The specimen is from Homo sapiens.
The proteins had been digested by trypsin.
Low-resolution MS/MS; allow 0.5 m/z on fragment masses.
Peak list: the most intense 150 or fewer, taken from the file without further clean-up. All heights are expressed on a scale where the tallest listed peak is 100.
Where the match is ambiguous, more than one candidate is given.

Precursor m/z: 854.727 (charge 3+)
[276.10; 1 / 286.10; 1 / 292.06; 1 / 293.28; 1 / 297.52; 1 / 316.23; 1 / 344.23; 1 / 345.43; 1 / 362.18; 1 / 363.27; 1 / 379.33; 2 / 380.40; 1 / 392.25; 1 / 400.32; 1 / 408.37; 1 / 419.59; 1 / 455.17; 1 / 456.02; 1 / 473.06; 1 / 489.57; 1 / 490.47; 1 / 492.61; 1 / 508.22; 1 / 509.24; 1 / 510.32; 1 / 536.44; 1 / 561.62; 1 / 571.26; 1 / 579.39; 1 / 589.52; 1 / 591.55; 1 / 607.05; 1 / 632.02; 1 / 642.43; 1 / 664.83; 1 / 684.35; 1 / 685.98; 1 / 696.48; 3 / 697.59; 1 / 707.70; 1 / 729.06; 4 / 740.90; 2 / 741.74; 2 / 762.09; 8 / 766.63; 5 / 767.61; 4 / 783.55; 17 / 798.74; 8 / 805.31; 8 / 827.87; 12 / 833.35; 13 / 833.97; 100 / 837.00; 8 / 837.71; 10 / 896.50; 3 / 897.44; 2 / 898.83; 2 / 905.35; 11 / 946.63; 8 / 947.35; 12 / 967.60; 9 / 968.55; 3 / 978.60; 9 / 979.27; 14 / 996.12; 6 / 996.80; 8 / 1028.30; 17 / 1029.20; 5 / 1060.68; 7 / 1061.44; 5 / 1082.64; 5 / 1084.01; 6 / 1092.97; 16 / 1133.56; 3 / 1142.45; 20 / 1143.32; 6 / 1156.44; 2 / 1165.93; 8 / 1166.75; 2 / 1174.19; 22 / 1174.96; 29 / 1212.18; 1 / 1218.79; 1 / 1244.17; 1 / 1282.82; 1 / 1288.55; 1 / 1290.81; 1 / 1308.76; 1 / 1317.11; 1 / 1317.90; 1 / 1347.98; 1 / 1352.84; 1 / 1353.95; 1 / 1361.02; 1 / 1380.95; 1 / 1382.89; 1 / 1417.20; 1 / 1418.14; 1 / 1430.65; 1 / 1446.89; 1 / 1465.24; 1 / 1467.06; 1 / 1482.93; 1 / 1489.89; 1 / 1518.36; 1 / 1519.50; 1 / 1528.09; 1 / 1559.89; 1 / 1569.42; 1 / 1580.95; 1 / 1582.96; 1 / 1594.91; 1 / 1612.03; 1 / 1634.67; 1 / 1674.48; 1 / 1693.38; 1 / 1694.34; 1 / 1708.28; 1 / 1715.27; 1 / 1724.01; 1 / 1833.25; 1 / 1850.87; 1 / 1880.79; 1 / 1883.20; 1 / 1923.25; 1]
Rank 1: SQYEVM(+15.99)AEQNRKDAEAWFTSR - secure
Modified residues: oxidation on M6
Chemical formula: C109H164N32O38S
Calculated monoisotopic mass: 2561.1605 Da
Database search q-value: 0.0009
Protein match: Keratin, type I cytoskeletal 19 (KRT19, P08727)
Residues: 254-274
Taxon: Homo sapiens
Precursor neutral mass: 2561.159 Da
Residues whose order the peaks leave open: S1-Q2, A7-E8, Q9-D13, W17-R21
Interpreted peaks:
| m/z | ion |
|---|---|
| 696.48 | y5 |
| 697.59 | y5 iso1 |
| 729.06 | y18+++ |
| 798.74 | b13++ |
| 805.31 | y13++ |
| 833.97 | b14++ |
| 896.50 | y7 |
| 898.83 | b15++ |
| 905.35 | y15++ |
| 967.60 | y8 |
| 968.55 | y8 iso1 |
| 978.60 | y16++ |
| 1028.30 | y17++ |
| 1092.97 | y18++ |
| 1142.45 | b19-H2O++ or b19-NH3++ |
| 1174.19 | y19++ |